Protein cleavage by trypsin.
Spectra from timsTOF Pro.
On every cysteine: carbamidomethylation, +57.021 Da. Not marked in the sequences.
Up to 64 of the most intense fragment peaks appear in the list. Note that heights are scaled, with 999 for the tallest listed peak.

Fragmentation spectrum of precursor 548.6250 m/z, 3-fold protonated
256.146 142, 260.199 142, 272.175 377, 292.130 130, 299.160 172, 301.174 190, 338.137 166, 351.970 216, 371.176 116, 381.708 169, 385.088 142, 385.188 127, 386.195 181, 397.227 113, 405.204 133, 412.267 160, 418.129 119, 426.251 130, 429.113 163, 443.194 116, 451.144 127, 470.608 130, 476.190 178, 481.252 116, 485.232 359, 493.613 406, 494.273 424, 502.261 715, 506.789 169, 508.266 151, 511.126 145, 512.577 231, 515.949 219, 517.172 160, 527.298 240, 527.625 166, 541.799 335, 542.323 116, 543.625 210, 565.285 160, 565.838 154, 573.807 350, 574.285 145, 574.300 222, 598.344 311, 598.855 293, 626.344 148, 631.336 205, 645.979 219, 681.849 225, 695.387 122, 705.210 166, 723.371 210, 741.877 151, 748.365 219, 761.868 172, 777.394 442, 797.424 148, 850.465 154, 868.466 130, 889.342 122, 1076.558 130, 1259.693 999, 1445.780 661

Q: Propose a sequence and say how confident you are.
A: TPWIANLAM[+15.9949]KPETR (almost certain, 99%)

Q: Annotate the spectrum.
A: [(405.20, "y3"), (502.26, "y4"), (777.39, "y6"), (481.25, "y8(2+)"), (573.81, "y10(2+)"), (1259.69, "y11"), (1445.78, "y12"), (723.37, "y12(2+)"), (385.19, "b3"), (485.23, "y4-17"), (541.80, "y10-64(2+)"), (565.29, "y10-17(2+)"), (397.23, "int(PWI)"), (695.39, "int(PWIANL)")]

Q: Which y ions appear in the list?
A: y3, y4, y6, y8, y10, y11 and y12.

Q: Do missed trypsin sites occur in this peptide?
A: None present.